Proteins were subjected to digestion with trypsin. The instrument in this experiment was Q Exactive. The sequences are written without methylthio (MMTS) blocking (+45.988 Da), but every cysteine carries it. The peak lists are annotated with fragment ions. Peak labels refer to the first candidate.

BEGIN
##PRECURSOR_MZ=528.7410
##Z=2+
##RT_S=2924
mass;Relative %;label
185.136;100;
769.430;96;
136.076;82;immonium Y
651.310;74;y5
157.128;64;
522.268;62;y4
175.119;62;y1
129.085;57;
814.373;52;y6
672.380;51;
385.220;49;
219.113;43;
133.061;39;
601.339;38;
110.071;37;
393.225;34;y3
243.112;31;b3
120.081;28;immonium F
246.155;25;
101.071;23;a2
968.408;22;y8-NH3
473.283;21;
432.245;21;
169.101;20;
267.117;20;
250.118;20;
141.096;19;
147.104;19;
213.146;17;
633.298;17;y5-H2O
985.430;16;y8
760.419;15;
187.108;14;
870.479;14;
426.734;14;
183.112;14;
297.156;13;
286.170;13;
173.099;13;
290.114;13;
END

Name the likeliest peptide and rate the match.
AGNYEEAFR
Reliability: 99%
Likely interfering peptide: LATPAQLNAR, 2+, precursor 527.80. Ions: y2 246.155, y4 473.283, y5 601.339, y6 672.380, y7 769.430, y8 870.479